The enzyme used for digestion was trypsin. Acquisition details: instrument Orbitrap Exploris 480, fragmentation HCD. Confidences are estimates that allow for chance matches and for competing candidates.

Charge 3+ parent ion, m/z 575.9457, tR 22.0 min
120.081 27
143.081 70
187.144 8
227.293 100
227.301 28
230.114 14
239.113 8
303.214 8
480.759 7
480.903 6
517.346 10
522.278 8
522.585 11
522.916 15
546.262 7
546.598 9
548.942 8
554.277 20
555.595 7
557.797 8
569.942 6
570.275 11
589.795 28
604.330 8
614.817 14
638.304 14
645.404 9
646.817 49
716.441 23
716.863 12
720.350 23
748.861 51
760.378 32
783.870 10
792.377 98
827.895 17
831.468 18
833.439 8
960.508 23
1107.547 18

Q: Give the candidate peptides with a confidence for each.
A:
#1 AASGFNAM[+15.9949]EDAQTLRK | very high

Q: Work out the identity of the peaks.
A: 792.377 [y14²⁺], 143.081 [b2], 748.861 [y13²⁺], 646.817 [y11²⁺], 760.378 [y14-CH4SO²⁺], 589.795 [y10²⁺], 120.081 [Imm-F], 716.441 [y6], 720.350 [y12²⁺], 960.508 [y8], 554.277 [y9²⁺], 1107.547 [y9], 831.468 [y7], 827.895 [y15²⁺], 638.304 [y11-NH3²⁺], 230.114 [b3], 614.817 [y11-CH4SO²⁺], 716.863 [y13-CH4SO²⁺], 570.275 [prec-NH3³⁺], 783.870 [y14-NH3²⁺], 517.346 [y4], 645.404 [y5], 303.214 [y2], 522.278 [y9-CH4SO²⁺], 557.797 [y10-CH4SO²⁺], 480.759 [y8²⁺], 569.942 [prec-H2O³⁺]

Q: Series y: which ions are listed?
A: y2, y4, y5, y6, y7, y8, y9, y10, y11, y12, y13, y14 and y15.

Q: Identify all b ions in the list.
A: b2 and b3.